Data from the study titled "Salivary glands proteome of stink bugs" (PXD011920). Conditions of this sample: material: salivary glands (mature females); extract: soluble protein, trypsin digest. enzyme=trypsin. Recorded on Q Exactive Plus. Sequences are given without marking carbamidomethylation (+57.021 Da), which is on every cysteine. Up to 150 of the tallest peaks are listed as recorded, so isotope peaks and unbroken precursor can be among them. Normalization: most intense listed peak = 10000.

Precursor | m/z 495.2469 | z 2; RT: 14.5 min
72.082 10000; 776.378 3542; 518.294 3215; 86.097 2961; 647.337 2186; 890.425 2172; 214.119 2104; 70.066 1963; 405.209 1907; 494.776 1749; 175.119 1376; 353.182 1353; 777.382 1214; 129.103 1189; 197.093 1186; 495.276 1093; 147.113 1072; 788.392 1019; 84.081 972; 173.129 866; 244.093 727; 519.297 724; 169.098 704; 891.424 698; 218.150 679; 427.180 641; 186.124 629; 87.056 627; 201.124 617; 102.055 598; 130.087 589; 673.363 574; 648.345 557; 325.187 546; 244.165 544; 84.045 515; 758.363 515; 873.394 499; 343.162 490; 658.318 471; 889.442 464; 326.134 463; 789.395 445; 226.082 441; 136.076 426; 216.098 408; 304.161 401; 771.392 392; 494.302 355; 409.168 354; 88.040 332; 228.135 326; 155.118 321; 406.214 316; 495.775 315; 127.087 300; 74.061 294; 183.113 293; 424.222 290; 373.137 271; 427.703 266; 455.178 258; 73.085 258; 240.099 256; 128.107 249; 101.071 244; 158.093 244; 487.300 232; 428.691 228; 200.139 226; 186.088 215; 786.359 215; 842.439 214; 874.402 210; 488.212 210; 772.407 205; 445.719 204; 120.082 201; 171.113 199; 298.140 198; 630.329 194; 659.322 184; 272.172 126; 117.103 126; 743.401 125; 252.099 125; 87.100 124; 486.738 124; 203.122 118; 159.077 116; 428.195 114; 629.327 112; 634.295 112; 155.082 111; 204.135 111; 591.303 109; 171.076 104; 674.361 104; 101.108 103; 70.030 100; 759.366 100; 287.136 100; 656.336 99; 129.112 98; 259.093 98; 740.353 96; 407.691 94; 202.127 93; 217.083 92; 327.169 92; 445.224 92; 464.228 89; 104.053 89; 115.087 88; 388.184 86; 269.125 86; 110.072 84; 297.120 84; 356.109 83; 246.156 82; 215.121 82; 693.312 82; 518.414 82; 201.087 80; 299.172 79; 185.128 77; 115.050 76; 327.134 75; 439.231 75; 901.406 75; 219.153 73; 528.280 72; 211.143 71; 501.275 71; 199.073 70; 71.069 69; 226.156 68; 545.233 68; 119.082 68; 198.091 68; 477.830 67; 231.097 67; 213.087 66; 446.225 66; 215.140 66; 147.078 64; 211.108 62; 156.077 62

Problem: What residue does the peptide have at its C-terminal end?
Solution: Arginine (R)

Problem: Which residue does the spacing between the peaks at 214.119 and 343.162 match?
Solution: Gap of 129.043 observed, consistent with residue mass 129.043 for glutamate (E).

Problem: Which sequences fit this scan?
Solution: VNEELTER
Match probability: 0.99
Not ruled out: n/a

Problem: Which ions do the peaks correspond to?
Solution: 72.082 -> immonium V, 73.085 -> immonium V 13C, 74.061 -> immonium T, 84.045 -> immonium E-18, 86.097 -> immonium L/I, 87.056 -> immonium N, 87.100 -> immonium L/I 13C, 102.055 -> immonium E, 158.093 -> y1-17, 175.119 -> y1, 186.124 -> a2, 197.093 -> b2-17, 213.087 -> int TE-18, 214.119 -> b2, 215.121 -> b2 13C, 215.140 -> int LT, 216.098 -> int NE-28, 226.082 -> int NE-18, 231.097 -> int TE, 244.093 -> int NE, 259.093 -> int EE, 287.136 -> y2-17, 304.161 -> y2, 326.134 -> b3-17, 343.162 -> b3, 373.137 -> int NEE, 388.184 -> y3-17, 405.209 -> y3, 406.214 -> y3 13C, 445.719 -> y7^2, 446.225 -> y7^2 13C, 455.178 -> b4-17, 486.738 -> precursor-17^2, 518.294 -> y4, 519.297 -> y4 13C, 629.327 -> y5-18, 647.337 -> y5, 648.345 -> y5 13C, 758.363 -> y6-18, 759.366 -> y6-18 13C, 776.378 -> y6, 777.382 -> y6 13C, 873.394 -> y7-17, 874.402 -> y7-17 13C, 890.425 -> y7, 891.424 -> y7 13C